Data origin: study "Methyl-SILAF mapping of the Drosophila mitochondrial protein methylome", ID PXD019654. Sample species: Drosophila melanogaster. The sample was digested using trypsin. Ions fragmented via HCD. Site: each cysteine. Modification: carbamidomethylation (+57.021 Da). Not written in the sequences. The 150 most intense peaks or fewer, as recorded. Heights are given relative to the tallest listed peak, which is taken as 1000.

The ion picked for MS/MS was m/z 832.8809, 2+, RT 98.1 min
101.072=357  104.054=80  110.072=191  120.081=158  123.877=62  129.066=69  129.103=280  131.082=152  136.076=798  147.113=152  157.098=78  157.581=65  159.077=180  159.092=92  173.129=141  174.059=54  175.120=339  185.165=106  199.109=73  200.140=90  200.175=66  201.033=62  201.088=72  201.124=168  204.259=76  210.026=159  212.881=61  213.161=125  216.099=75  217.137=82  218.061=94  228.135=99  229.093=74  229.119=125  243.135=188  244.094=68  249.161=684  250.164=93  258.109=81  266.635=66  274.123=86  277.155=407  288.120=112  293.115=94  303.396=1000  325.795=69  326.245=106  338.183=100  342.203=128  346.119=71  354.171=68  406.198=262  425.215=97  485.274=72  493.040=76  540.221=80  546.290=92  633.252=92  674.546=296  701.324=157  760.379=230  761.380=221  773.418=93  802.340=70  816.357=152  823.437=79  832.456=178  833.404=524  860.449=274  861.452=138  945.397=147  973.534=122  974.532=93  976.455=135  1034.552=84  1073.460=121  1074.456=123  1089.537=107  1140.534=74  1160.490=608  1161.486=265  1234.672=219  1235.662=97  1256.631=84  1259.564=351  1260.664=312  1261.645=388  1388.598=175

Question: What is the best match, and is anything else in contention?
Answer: LYEVSQEDFESYR
Reliability: 99%

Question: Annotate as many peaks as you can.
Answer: immonium Q at 101.072 | immonium F at 120.081 | immonium Y at 136.076 | y1 at 175.120 | a2 at 249.161 | a2 isotope at 250.164 | b2 at 277.155 | y2 at 338.183 | b3 at 406.198 | y3 at 425.215 | y5 at 701.324 | y6 at 816.357 | y7 at 945.397 | y8 at 1073.460 | y8 isotope at 1074.456 | y9 at 1160.490 | y9 isotope at 1161.486 | y10 at 1259.564 | y11 at 1388.598

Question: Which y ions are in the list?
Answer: y1, y2, y3, y5, y6, y7, y8, y9, y10 and y11.

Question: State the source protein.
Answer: Presequence protease, mitochondrial (CG3107, Q9V9E3), residues 972 to 984.

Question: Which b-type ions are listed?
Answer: b2 and b3.